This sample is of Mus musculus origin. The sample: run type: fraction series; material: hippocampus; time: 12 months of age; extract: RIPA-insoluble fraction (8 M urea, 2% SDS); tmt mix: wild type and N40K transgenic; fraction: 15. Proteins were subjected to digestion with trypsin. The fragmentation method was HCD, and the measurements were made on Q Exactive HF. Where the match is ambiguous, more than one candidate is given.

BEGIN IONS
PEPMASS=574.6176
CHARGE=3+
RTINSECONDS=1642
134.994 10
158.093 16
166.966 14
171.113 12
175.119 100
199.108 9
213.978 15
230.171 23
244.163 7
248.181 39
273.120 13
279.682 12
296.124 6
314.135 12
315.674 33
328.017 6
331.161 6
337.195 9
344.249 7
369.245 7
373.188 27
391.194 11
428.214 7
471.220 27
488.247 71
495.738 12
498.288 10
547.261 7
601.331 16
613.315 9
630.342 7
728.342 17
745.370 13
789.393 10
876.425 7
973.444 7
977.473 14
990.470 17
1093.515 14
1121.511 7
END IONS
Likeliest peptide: (+229.16)-REDDTSGMLPTDR (very high, 99%)
Modifications: a TMT 6/10/11-plex tag on the N-terminus | Formula: C66[13C]4H117N20[15N]O27S | Calculated monoisotopic mass: 1720.8253 Da | Error: +3.3 ppm | Protein: LIM domain only 7 (Lmo7, A0AAQ4VMW3) | Position in protein: 1443-1455 | Organism: Mus musculus | Precursor neutral mass: 1720.831 Da | Order not shown by the fragments: R1-D3, T11-D12
Annotated peaks:
- 158.093: y1-NH3
- 171.113: internal-PT-CO
- 175.119: y1
- 199.108: internal-PT
- 230.171: cleaved tag
- 273.120: y2-NH3
- 296.124: internal-PTD-H2O
- 314.135: internal-PTD
- 315.674: b3++
- 373.188: b4++
- 391.194: y3
- 471.220: y4-NH3
- 488.247: y4
- 495.738: b7++
- 498.288: b2-NH3
- 601.331: y5
- 613.315: b3-NH3
- 630.342: b3
- 728.342: b4-NH3
- 745.370: b4
- 789.393: y7
- 876.425: y8
- 973.444: b7-NH3
- 977.473: y9
- 990.470: b7
- 1093.515: a8
- 1121.511: b8